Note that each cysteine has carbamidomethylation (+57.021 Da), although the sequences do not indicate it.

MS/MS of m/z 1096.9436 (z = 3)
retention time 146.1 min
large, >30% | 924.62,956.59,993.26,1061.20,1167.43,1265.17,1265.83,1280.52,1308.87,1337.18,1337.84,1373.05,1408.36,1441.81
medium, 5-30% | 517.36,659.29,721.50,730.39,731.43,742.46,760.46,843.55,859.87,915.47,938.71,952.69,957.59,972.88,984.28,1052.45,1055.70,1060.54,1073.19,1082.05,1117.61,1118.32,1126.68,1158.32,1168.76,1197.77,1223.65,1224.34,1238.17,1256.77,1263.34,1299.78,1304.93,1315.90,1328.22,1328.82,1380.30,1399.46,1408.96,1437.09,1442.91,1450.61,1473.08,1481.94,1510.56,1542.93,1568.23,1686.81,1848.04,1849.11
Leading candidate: LAAAFAAGSPVVLK[+8.0142]PSEETPFAAVILAEIFDK[+8.0142]
Confidence: near certain, 99%
Other candidates: none close
Elemental formula: C142[13C]12H242N30[15N]4O44
Matched intensity: 78%
Bond coverage: 19 of 31
Species: Staphylococcus aureus
Precursor neutral mass: 3287.809 Da
Stretches of unproven order: L1-A4, P10-L13, P15-E18, P20-F21, A23-I25
Matched peaks: 659.29 -> y5; 730.39 -> y6; 843.55 -> y7; 1126.68 -> y10; 1197.77 -> y11; 1441.81 -> y13; 721.50 -> y13++; 1542.93 -> y14; 993.26 -> y18++; 1061.20 -> y19++; 1265.17 -> y23++; 1308.87 -> y24++; 1337.18 -> y25++; 1373.05 -> y26++; 1408.36 -> y27++; 1481.94 -> y28++; 760.46 -> b9; 1168.76 -> b13; 1304.93 -> b14; 1848.04 -> b19; 924.62 -> b19++; 1082.05 -> b22++; 1223.65 -> b25++; 1280.52 -> b26++; 1315.90 -> b27++; 1380.30 -> b28++; 1437.09 -> b29++; 1510.56 -> b30++; 1568.23 -> b31++; 984.28 -> y18-H2O++; 1299.78 -> y24-H2O++; 1399.46 -> y27-H2O++; 1473.08 -> y28-H2O++; 742.46 -> b9-H2O; 1073.19 -> b22-H2O++; 517.36 -> a6; 956.59 -> y8 or b11; 1055.70 -> y9 or b12; 1117.61 -> y20++ or b23++; 1158.32 -> b24-H2O++ or y21-H2O++; 1167.43 -> y21++ or b24++; 731.43 -> y6 isotope; 1442.91 -> y13 isotope; 1849.11 -> b19 isotope

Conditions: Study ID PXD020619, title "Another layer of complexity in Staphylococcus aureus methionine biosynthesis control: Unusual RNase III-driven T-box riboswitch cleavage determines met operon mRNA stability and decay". Species of origin: Staphylococcus aureus subsp. aureus str. Newman. Peptides were generated by digestion with trypsin. Which fragmentation method? CID. Fragments were measured at unit resolution, so match them within 0.5 m/z.